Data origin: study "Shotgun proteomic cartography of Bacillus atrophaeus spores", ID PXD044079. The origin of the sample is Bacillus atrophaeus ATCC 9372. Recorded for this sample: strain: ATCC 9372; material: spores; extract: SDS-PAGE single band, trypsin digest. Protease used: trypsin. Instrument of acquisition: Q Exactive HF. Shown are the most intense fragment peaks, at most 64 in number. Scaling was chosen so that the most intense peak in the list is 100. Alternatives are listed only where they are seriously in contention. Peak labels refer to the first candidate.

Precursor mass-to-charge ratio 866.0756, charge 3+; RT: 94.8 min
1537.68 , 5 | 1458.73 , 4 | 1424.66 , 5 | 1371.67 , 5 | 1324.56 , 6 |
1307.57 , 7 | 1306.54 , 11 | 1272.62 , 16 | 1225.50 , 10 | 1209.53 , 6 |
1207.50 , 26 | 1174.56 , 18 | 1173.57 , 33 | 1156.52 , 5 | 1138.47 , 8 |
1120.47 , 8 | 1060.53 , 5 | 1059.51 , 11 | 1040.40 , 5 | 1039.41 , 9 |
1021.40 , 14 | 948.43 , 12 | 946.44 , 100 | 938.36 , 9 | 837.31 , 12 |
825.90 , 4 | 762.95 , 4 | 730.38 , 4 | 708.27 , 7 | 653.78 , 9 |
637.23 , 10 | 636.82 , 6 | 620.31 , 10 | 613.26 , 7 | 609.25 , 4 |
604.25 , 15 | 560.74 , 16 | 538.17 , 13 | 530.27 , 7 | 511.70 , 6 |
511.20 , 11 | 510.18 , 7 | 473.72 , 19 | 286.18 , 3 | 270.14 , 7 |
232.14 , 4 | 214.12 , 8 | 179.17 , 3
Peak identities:
232.14	y2
620.31	y5
946.44	y8
473.72	y8²⁺
1059.51	y9
530.27	y9²⁺
1173.57	y10
1272.62	y11
636.82	y11²⁺
1371.67	y12
1458.73	y13
538.17	b5
637.23	b6
708.27	b7
837.31	b8
938.36	b9
1039.41	b10
1138.47	b11
1225.50	b12
613.26	b12²⁺
1324.56	b13
1537.68	b15
825.90	b16²⁺
1156.52	y10-NH3
1021.40	b10-H2O
511.20	b10-H2O²⁺
1120.47	b11-H2O
560.74	b11-H2O²⁺
1207.50	b12-H2O
604.25	b12-H2O²⁺
1306.54	b13-H2O
653.78	b13-H2O²⁺
214.12	int(VN)
286.18	int(VSV)
Proposed peptide: C[Pyro-carbamidomethyl]AADHVAETTVSVVNLPNDEMKGR [70%]